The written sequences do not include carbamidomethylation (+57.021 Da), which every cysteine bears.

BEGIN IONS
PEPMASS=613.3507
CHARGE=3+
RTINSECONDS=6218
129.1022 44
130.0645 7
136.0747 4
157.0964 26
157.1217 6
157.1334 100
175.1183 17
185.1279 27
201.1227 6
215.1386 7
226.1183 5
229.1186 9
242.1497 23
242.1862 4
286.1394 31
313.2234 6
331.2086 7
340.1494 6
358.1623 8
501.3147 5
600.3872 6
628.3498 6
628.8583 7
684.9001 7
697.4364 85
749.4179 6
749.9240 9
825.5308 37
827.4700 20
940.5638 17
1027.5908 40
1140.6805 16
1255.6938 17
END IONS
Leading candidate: AIGVELDLSDKPVGLGVR (confidence 99%)
Chemical formula: C81H140N22O26; Calculated mass: 1837.0309 Da; Error: -0.3 ppm; Intensity explained: 93%; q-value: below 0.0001; Neutral mass: 1837.030 Da; Stretches of unproven order: A1-I2, G14-L15, G16-V17
Fragment assignments: 129.1022 is GV-CO internal; 157.0964 is GV internal; 157.1334 is a_2; 175.1183 is y_1; 185.1279 is b_2; 201.1227 is LS internal; 229.1186 is VE internal; 242.1497 is b_3; 286.1394 is GVE internal; 331.2086 is y_3; 340.1494 is ELD-H2O internal; 358.1623 is ELD internal; 501.3147 is y_5; 600.3872 is y_6; 628.3498 is y_12++; 684.9001 is y_13++; 697.4364 is y_7; 749.4179 is y_14++; 749.9240 is y_14++ M+1; 825.5308 is y_8; 827.4700 is y_16++; 940.5638 is y_9; 1027.5908 is y_10; 1140.6805 is y_11; 1255.6938 is y_12

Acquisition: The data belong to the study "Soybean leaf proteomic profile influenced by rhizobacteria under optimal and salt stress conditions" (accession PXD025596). Organism: Glycine max. Recorded for this sample: material: leaf; setting: growth chamber, vermiculite; time: 28 days after planting. The enzyme used for digestion was trypsin. For these measurements the instrument was Q Exactive HF.